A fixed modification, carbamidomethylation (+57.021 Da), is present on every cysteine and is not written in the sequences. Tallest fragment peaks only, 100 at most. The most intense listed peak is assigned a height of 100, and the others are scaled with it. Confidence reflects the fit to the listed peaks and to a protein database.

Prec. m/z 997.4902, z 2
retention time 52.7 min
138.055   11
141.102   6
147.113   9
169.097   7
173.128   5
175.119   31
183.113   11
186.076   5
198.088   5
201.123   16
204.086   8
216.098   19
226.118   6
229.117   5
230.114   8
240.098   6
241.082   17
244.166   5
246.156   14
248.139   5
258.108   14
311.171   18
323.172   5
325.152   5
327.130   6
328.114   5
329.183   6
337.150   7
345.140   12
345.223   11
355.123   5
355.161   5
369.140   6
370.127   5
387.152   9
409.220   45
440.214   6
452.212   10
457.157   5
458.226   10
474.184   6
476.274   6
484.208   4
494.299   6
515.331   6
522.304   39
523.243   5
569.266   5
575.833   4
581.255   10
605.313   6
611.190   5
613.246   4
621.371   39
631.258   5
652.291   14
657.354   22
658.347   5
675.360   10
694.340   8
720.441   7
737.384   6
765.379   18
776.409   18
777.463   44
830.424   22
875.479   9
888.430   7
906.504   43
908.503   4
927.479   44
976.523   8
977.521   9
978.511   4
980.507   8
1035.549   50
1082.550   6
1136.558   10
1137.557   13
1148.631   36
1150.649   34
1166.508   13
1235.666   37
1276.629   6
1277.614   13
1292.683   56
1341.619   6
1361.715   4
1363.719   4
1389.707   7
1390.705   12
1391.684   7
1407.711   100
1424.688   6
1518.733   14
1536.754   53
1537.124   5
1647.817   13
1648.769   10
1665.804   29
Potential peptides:
  LSQEEDGSLEEGVVIYAR | 99%
Modified residues: none | Elemental formula: C85H136N22O33 | Intensity explained: 60% | Bond coverage: 16 of 17 | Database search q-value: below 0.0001 | Observed mass: 1992.966 Da
Marked peaks: 1407.711 is y13 | 1292.683 is y12 | 1536.754 is y14 | 1035.549 is y9 | 409.220 is y3 | 777.463 is y7 | 906.504 is y8 | 621.371 is y5 | 522.304 is y4 | 1235.666 is y11 | 1148.631 is y10 | 175.119 is y1 | 1665.804 is y15 | 216.098 is int(SQ) | 311.171 is b3-H2O | 201.123 is b2 | 258.108 is int(QE) | 1518.733 is y14-H2O | 246.156 is y2 | 1390.705 is y13-H2O M+1 | 345.140 is int(SQE) | 183.113 is b2-H2O | 458.226 is b4 | 1648.769 is y15-NH3 | 387.152 is int(QEE) | 230.114 is int(QE-CO) | 1389.707 is y13-H2O | 888.430 is y16-H2O^2 | 720.441 is y6 | 440.214 is b4-H2O | 240.098 is int(QE-H2O) | 474.184 is int(SQEE) | 369.140 is int(QEE-H2O) | 329.183 is b3 | 327.130 is int(SQE-H2O) | 198.088 is int(SQ-H2O) | 173.128 is a2

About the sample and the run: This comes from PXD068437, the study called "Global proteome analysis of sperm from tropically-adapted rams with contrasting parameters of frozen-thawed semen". The sample was sourced from Ovis aries. Sample details: strain: hair sheep. Protease: trypsin. Instrument = Q Exactive Plus.